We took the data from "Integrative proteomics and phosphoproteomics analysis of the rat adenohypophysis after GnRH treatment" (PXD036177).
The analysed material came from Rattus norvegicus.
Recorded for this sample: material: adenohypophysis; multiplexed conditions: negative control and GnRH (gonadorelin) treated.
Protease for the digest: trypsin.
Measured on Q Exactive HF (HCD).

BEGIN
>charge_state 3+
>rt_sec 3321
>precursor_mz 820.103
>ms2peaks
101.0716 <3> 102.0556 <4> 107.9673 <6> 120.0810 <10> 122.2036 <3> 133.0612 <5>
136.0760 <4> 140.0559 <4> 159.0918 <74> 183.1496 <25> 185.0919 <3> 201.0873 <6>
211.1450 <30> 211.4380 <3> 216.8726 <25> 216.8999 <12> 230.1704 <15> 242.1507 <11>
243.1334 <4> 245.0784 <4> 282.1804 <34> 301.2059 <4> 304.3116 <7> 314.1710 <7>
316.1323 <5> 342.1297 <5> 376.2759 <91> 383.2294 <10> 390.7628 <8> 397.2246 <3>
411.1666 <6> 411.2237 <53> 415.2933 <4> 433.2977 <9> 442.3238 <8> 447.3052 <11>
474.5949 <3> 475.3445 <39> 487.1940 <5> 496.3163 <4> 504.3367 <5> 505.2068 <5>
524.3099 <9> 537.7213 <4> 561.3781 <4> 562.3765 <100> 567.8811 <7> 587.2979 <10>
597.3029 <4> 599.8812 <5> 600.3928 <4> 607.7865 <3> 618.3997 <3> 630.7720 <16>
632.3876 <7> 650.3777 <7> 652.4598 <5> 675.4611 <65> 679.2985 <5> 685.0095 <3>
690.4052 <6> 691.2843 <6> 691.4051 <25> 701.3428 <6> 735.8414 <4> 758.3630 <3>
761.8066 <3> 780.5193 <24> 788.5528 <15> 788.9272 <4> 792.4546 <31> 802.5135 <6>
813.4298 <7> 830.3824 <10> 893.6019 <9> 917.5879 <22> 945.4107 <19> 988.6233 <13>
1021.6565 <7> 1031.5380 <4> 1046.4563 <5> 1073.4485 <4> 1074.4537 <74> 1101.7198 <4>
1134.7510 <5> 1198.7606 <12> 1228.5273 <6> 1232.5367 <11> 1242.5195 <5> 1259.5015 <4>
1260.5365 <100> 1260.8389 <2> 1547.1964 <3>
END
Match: [+229.1629]-NQDNEDEWPLAEILSVK[+229.1629]
Assignment confidence: secure, 99%
PTMs: a TMT 6/10/11-plex tag on the N-terminus and a TMT 6/10/11-plex tag on K17 | Theoretical neutral mass: 2457.2793 Da | Share of listed intensity explained: 66% | Cleavages seen: 12 of 16 | Protein: Histone acetyltransferase KAT5 (Kat5, Q99MK2) | Taxon: Rattus norvegicus | Precursor neutral mass: 2457.287 Da | Order not fixed by the main ion series: N1-D3, P9-L10, E12-I13
Identified fragments: {"imm Q": 101.07, "imm E": 102.06, "imm W": 159.09, "int. PL-CO": 183.15, "int. AE": 201.09, "int. PL": 211.15, "cleaved tag": 230.17, "int. EI": 243.13, "int. ED": 245.08, "int. PLA": 282.18, "int. LAE": 314.17, "y1": 376.28, "int. WPL": 397.22, "int. PLAE": 411.22, "y2": 475.34, "int. PLAEI": 524.31, "y3": 562.38, "b3": 587.30, "y9++": 599.88, "y4": 675.46, "b4": 701.34, "b5": 830.38, "y6": 917.59, "b6": 945.41, "y7": 988.62, "a7": 1046.46, "b7": 1074.45, "y9": 1198.76, "a8": 1232.54, "b8-H2O": 1242.52, "b8": 1260.54}